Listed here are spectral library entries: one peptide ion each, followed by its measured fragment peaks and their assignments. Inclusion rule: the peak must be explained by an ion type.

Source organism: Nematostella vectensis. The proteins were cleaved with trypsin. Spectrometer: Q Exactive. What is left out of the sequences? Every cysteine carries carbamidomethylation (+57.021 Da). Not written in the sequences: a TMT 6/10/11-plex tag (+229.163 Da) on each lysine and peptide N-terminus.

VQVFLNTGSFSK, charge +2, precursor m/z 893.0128
m/z 120.080 (5) "imm F"
m/z 228.133 (5) "internal-QV"
m/z 230.169 (100) "whole tag"
m/z 301.242 (32) "a1"
m/z 329.237 (49) "b1"
m/z 375.201 (4) "internal-QVF"
m/z 376.274 (23) "y1"
m/z 429.300 (6) "a2"
m/z 457.295 (68) "b2"
m/z 463.306 (22) "y2"
m/z 528.368 (18) "a3"
m/z 556.363 (41) "b3"
m/z 610.373 (13) "y3"
m/z 675.436 (7) "a4"
m/z 697.405 (10) "y4"
m/z 703.430 (39) "b4"
m/z 754.426 (21) "y5"
m/z 816.514 (21) "b5"
m/z 855.472 (19) "y6"
m/z 884.009 (9) "parent-H2O++"
m/z 884.501 (19) "parent-NH3++"
m/z 930.557 (15) "b6"
m/z 969.516 (31) "y7"
m/z 1031.603 (7) "b7"
m/z 1082.599 (22) "y8"
m/z 1088.622 (4) "b8"
m/z 1175.657 (6) "b9"
m/z 1229.666 (31) "y9"
m/z 1328.735 (13) "y10"
m/z 1439.766 (5) "y11-NH3"
m/z 1456.792 (15) "y11"
Estimated probability: 90%

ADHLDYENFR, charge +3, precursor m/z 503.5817
m/z 110.071 (90) "imm H"
m/z 112.087 (4) "imm R-NH3"
m/z 120.080 (11) "imm F"
m/z 136.075 (15) "imm Y"
m/z 158.091 (7) "y1-NH3"
m/z 175.118 (17) "y1"
m/z 230.169 (11) "whole tag"
m/z 234.122 (5) "internal-NF-CO"
m/z 251.101 (8) "internal-DY-CO"
m/z 262.117 (3) "internal-NF"
m/z 273.211 (3) "a1"
m/z 279.096 (4) "internal-DY"
m/z 293.112 (4) "internal-YE"
m/z 301.206 (6) "b1"
m/z 305.159 (6) "y2-NH3"
m/z 322.185 (4) "y2"
m/z 408.137 (3) "internal-DYE"
m/z 416.232 (100) "b2"
m/z 419.202 (6) "y3-NH3"
m/z 436.228 (12) "y3"
m/z 525.295 (64) "a3"
m/z 535.280 (9) "b3-H2O"
m/z 547.259 (3) "y8++"
m/z 553.290 (78) "b3"
m/z 565.270 (11) "y4"
m/z 638.379 (3) "a4"
m/z 666.374 (3) "b4"
m/z 728.332 (29) "y5"
m/z 781.400 (30) "b5"
m/z 843.358 (30) "y6"
m/z 956.441 (6) "y7"
Estimated probability: 99%

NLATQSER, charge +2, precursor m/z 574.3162
m/z 101.071 (8) "imm Q"
m/z 102.055 (9) "imm E"
m/z 112.087 (15) "imm R-NH3"
m/z 158.092 (19) "y1-NH3"
m/z 175.118 (100) "y1"
m/z 217.081 (9) "internal-SE"
m/z 230.169 (66) "whole tag"
m/z 287.134 (8) "y2-NH3"
m/z 316.217 (10) "a1"
m/z 344.211 (35) "b1"
m/z 374.164 (9) "y3-NH3"
m/z 391.191 (5) "y3"
m/z 429.302 (12) "a2"
m/z 457.295 (28) "b2"
m/z 528.332 (44) "b3"
m/z 611.370 (9) "b4-H2O"
m/z 620.297 (11) "y5"
m/z 629.378 (24) "b4"
m/z 691.333 (21) "y6"
m/z 729.440 (6) "a5"
m/z 757.435 (20) "b5"
m/z 804.418 (24) "y7"
m/z 826.458 (9) "b6-H2O"
m/z 844.469 (14) "b6"
m/z 973.511 (13) "b7"
Estimated probability: 99%